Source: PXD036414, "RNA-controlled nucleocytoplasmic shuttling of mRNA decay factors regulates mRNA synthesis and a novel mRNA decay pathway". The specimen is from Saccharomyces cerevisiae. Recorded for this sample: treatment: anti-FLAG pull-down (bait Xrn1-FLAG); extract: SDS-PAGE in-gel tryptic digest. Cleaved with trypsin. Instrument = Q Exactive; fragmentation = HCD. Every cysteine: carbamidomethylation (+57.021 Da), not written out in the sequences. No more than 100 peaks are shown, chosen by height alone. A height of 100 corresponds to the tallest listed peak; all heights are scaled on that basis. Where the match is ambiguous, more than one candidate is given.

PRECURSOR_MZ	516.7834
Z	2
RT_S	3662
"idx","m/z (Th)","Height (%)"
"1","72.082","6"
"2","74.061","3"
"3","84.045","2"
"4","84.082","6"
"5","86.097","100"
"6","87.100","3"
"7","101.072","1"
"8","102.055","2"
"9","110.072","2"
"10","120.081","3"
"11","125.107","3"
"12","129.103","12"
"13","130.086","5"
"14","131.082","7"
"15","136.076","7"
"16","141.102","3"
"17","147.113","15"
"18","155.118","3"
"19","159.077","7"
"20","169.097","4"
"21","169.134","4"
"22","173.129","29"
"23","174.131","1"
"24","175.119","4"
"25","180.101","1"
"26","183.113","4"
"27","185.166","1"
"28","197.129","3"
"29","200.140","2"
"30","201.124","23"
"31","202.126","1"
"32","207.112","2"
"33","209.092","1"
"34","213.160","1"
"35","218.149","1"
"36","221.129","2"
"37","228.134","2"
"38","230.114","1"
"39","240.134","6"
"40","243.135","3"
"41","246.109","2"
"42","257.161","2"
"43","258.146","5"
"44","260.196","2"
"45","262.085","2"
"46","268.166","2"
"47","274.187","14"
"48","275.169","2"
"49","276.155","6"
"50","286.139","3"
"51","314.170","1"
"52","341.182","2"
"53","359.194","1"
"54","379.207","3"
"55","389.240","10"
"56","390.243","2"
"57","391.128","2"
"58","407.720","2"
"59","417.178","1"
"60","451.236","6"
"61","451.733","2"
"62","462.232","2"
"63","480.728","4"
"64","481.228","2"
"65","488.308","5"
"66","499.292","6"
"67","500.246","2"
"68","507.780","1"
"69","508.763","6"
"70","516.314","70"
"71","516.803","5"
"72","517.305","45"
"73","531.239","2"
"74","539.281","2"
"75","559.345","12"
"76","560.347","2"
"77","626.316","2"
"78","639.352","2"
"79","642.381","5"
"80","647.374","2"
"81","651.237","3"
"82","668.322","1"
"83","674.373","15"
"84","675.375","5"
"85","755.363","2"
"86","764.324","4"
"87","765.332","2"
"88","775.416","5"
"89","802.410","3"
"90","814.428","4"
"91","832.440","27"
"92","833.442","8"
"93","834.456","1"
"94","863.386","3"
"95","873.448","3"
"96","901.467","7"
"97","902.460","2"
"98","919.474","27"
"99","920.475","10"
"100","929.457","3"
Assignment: LSGTN[+0.9840]AVLEK
Probability: 99%
Modifications: deamidation on N5 | Molecular formula: C44H77N11O17 | Calculated mass: 1031.5499 Da | Precursor mass error: +2.3 ppm | Protein match: RNA polymerase-associated protein RTF1 (RTF1, P53064) | Position in protein: 392-401 | Neutral mass: 1031.552 Da
What each peak is:
72.082 → imm V
74.061 → imm T
84.045 → imm E-H2O
84.082 → imm K-NH3
86.097 → imm L/I
87.100 → imm L/I iso1
102.055 → imm E
129.103 → y1-H2O
130.086 → y1-NH3
131.082 → GT-CO internal
147.113 → y1
159.077 → GT internal
173.129 → a2
174.131 → a2 iso1
183.113 → b2-H2O
185.166 → VL-CO internal
201.124 → b2
202.126 → b2 iso1
213.160 → VL internal
240.134 → b3-H2O
243.135 → LE internal
246.109 → SGT internal
258.146 → b3
276.155 → y2
286.139 → N[+0.9840]AV internal
341.182 → b4-H2O
359.194 → b4
379.207 → y7-H2O 2+
389.240 → y3
390.243 → y3 iso1
407.720 → y8-H2O 2+
451.236 → y9-H2O 2+
451.733 → y9-H2O 2+ iso1
488.308 → y4
507.780 → precursor-H2O 2+
559.345 → y5
560.347 → y5 iso1
626.316 → b7-H2O
674.373 → y6
675.375 → y6 iso1
775.416 → y7
814.428 → y8-H2O
832.440 → y8
833.442 → y8 iso1
901.467 → y9-H2O
919.474 → y9
920.475 → y9 iso1